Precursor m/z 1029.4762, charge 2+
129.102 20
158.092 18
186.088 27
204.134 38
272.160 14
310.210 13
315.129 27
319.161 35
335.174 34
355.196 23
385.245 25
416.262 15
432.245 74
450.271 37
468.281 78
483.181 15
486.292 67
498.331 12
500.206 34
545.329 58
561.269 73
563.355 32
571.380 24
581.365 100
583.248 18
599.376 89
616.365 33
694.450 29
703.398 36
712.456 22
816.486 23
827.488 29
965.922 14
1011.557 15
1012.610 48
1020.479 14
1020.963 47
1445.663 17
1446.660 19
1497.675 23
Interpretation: NAENAIEALKEYEPEMGK plus a sodium ion in place of a proton (+21.982 Da), site not determined (40%); or other (60%)
Precursor neutral mass: 2056.938 Da
Peak annotations: 561.269: y5, 1020.963: precursor-NH3^2, 204.134: y2, 335.174: y3, 500.206: b5, 186.088: b2, 315.129: b3, 1497.675: b13, 129.102: y1-H2O, 1446.660: y12 13C, 158.092: a2, 1445.663: y12, 483.181: b5-NH3, 1020.479: precursor-H2O^2

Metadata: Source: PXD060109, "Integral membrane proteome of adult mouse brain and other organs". Origin (species): Mus musculus. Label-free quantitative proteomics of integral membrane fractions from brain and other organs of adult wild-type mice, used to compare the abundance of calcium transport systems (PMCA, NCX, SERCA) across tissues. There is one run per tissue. Conditions of this sample: genotype: wild type; material: skeletal muscle; extract: integral membrane fraction (carbonate-extracted); time: adult. The proteins were cleaved with trypsin.